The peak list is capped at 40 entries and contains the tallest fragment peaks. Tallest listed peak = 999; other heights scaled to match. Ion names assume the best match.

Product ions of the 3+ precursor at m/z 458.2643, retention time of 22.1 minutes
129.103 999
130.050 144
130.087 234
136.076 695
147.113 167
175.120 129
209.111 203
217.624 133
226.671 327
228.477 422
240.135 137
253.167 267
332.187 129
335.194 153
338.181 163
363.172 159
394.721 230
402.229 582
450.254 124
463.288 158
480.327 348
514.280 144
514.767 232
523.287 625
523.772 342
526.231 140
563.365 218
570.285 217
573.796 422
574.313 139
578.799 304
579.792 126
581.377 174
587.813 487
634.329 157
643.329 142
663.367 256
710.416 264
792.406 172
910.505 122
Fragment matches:
- 129.103: y1-H2O
- 130.087: y1-NH3
- 147.113: y1
- 175.120: b3-H2O²⁺
- 253.167: b2-NH3
- 332.187: y6²⁺
- 335.194: y3
- 463.288: y4
- 480.327: b4
- 563.365: b5-H2O
- 574.313: y5-H2O
- 581.377: b5
- 663.367: y6
- 710.416: b6
- 792.406: y7
- 910.505: b8
Candidate: IRPLTEAEKSTK (confidence 0.99)
Molecular formula: C59H105N17O20; Matched intensity: 37%; Bond coverage: 6 of 11; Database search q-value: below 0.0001; Measured neutral mass: 1371.771 Da; Residues whose order the peaks leave open: I1-L4, A7-E8, S10-T11

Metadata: Derived from Homo sapiens. Digestion protease: trypsin. Instrument: Orbitrap Exploris 480; fragmentation: HCD.